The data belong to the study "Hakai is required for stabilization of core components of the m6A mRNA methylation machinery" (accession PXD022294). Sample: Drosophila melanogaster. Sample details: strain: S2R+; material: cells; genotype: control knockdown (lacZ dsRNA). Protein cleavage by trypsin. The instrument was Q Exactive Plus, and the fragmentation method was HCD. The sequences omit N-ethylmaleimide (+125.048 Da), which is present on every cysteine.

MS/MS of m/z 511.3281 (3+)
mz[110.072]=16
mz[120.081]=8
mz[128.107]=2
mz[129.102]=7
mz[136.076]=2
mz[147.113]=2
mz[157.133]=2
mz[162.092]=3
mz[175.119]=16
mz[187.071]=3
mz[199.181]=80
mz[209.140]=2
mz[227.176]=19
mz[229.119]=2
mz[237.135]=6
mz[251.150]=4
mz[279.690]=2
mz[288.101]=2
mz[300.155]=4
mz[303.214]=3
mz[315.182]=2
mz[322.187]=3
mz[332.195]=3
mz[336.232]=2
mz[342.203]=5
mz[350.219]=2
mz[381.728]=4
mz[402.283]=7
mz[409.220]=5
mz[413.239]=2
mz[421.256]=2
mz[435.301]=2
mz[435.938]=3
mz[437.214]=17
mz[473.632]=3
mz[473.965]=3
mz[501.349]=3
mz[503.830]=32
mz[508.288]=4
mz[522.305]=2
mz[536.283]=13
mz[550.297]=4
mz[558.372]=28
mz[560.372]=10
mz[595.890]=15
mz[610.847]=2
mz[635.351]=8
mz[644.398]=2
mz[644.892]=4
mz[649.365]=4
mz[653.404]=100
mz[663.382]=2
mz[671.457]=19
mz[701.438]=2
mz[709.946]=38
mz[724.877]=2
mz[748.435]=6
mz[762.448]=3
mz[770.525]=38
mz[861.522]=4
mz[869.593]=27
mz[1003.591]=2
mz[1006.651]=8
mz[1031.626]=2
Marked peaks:
- 175.119: y1 +R
- 303.214: y2 +K
- 402.283: y3 +V
- 501.349: y4 +V
- 558.372: y5 +G
- 279.690: y5++
- 671.457: y6 +L
- 336.232: y6++
- 770.525: y7 +V
- 869.593: y8 +V
- 435.301: y8++
- 1006.651: y9 +H
- 503.830: y9++
- 560.372: y10++ +L
- 595.890: y11++ +A
- 653.404: y12++ +D
- 435.938: y12+++
- 709.946: y13++ +L
- 473.632: y13+++
- 227.176: b2 +LL
- 342.203: b3 +D
- 413.239: b4 +A
- 663.382: b6 +LH
- 332.195: b6++
- 762.448: b7 +V
- 381.728: b7++
- 861.522: b8 +V
- 1031.626: b10 +LG
- 644.398: y12-H2O++
- 644.892: y12-NH3++
- 701.438: y13-NH3++
- 199.181: a2
- 187.071: internal DA
- 209.140: internal HV-CO
- 229.119: internal LD
- 237.135: internal HV
- 251.150: internal LH
- 300.155: internal LDA
- 322.187: internal ALH
- 350.219: internal LHV
- 421.256: internal ALHV
- 437.214: internal DALH
- 110.072: imm. H
- 473.965: y13+++ isotope
Matches:
* LLDALHVVLGVVKR: secure
Mods: none
Monoisotopic mass: 1530.9610 Da
Precursor mass error: +1.0 ppm
Share of listed intensity explained: 87%
Protein match: LD26789p (Ranbp21, Q9VWE7)
Precursor neutral mass: 1530.962 Da